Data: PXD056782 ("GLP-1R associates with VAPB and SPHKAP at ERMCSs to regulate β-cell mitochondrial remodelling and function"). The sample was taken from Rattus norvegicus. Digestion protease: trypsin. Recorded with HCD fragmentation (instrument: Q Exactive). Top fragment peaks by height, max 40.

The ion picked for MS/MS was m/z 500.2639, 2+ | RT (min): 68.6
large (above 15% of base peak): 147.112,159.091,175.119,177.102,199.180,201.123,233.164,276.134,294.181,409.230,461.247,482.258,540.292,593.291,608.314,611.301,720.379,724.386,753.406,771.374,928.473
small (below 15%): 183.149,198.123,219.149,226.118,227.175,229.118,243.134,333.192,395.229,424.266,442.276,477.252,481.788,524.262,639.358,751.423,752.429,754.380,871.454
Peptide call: AGFIESTFK
Reliability: strong, 90%
Formula: C47H70N10O14
Calculated mass: 998.5073 Da
Precursor mass error: +5.9 ppm
Bonds covered: 8 of 8
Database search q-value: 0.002
Source protein: Eukaryotic translation initiation factor 2-alpha kinase 3 (Eif2ak3, Q9Z1Z1)
Residues: 271-279
Organism: Rattus norvegicus
Matched peaks: 147.112 y1, 243.134 IE internal, 276.134 b3, 294.181 y2, 395.229 y3, 482.258 y4, 593.291 y5-H2O, 611.301 y5, 724.386 y6, 871.454 y7, 928.473 y8